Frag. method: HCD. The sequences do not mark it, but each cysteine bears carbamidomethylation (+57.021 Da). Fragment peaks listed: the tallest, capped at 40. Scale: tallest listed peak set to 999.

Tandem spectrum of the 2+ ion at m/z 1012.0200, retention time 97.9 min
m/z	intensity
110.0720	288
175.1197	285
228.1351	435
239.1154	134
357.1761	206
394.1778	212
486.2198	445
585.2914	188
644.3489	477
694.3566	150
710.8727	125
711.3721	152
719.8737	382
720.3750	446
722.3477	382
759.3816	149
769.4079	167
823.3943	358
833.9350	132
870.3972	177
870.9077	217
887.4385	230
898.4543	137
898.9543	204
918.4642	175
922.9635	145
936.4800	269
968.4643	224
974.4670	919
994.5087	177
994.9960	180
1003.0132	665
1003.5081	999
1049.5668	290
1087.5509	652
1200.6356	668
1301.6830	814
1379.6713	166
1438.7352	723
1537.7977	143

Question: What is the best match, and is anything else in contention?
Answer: VQEQ(+0.98)VHTLLSQDQAQAAR (prob. 0.90)

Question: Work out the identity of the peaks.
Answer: y1 175.1197, y6 644.3489, y7 759.3816, y8 887.4385, y9 974.4670, y10 1087.5509, y11 1200.6356, y12 1301.6830, y13 1438.7352, y13^2+ 719.8737, y14 1537.7977, y14^2+ 769.4079, y15^2+ 833.9350, y16^2+ 898.4543, b2 228.1351, b3 357.1761, b4 486.2198, b5 585.2914, b6 722.3477, b7 823.3943, b8 936.4800, b9 1049.5668, b12 1379.6713, y8-NH3 870.3972, y13-H2O^2+ 710.8727, b8-H2O 918.4642, a6 694.3566, parent-H2O^2+ 1003.0132, parent-NH3^2+ 1003.5081, HT internal 239.1154, imm(H) 110.0720, y13-H2O^2+ iso1 711.3721, y13^2+ iso1 720.3750, y16^2+ iso1 898.9543

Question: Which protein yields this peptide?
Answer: Cytoskeleton-associated protein 4 (CKAP4, Q07065), residues 506 to 523.

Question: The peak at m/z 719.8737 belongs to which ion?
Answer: At m/z 719.8737 the ion is y13^2+, which denotes the last 13 residues (HTLLSQDQAQAAR), charge 2+.